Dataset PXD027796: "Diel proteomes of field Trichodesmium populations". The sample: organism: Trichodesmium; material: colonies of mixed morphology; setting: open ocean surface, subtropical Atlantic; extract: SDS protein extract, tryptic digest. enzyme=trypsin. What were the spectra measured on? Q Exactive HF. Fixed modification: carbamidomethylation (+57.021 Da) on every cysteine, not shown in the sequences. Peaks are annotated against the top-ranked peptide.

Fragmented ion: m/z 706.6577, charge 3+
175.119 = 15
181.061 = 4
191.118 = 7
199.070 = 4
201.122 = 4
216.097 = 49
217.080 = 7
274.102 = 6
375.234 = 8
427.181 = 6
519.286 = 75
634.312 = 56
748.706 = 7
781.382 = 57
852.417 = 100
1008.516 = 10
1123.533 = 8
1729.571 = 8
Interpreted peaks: y1 at 175.119, b2-NH3 at 199.070, int(SI) at 201.122, b2 at 216.097, int(ES) at 217.080, int(TDG) at 274.102, y3 at 375.234, b4-NH3 at 427.181, y5 at 519.286, y6 at 634.312, y7 at 781.382, y8 at 852.417, y10 at 1008.516, y11 at 1123.533
Candidates, best first:
- SQIDESSFTDGVAFDGSSIR - 90%
Monoisotopic mass: 2116.9549 Da | Precursor mass error: -1.7 ppm | Matched intensity: 94% | Residues whose order the peaks leave open: S1-Q2, I3-T9, G11-V12, G16-S17, S18-I19